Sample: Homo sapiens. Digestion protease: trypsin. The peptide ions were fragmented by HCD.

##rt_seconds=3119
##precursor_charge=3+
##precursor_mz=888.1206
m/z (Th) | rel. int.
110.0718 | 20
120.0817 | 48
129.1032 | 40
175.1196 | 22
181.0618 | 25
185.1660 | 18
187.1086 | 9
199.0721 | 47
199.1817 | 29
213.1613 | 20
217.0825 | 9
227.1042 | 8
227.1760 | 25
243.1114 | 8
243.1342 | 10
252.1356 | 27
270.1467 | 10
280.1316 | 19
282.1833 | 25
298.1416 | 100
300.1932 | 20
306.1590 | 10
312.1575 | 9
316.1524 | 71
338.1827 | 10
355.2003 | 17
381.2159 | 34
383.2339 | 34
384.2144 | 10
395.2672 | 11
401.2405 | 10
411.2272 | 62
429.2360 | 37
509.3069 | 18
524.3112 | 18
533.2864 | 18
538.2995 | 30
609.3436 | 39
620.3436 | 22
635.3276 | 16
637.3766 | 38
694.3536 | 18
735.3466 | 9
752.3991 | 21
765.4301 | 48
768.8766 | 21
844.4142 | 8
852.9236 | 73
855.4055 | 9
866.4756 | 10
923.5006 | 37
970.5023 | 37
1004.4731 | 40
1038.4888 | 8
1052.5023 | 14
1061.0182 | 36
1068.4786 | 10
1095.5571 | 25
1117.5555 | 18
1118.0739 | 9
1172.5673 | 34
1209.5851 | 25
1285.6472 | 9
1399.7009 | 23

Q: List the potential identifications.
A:
1) ESVLIISTDPAHNISDAFDQKFSK, 99%

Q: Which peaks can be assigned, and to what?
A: 381.2159 (y3); 509.3069 (y4); 637.3766 (y5); 752.3991 (y6); 970.5023 (y8); 1172.5673 (y10); 1285.6472 (y11); 1399.7009 (y12); 768.8766 (y13++); 852.9236 (y15++); 1004.4731 (y18++); 1061.0182 (y19++); 1117.5555 (y20++); 217.0825 (b2); 316.1524 (b3); 429.2360 (b4); 129.1032 (y1-H2O); 620.3436 (y5-NH3); 844.4142 (y15-NH3++); 1052.5023 (y19-NH3++); 199.0721 (b2-H2O); 298.1416 (b3-H2O); 411.2272 (b4-H2O); 524.3112 (b5-H2O); 401.2405 (a4); 185.1660 (int(VL-CO)); 187.1086 (int(SV)); 199.1817 (int(LI-CO)); 213.1613 (int(VL)); 227.1760 (int(LI)); 282.1833 (int(SVL-H2O)); 300.1932 (int(SVL)); 306.1590 (int(PAH)); 533.2864 (int(PAHNI)); 110.0718 (H immonium); 120.0817 (F immonium)

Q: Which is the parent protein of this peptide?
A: ATPase GET3 (GET3, O43681), residues 66 to 89.

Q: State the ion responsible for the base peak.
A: Peak at m/z 298.1416, assigned b3-H2O: the first 3 residues (ESV), charge 1+ after loss of water.

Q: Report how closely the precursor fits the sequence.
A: The error is +4.3 ppm, given a calculated m/z of 888.1168.

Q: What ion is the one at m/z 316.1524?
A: That peak, m/z 316.1524, is b3: the first 3 residues (ESV), charge 1+.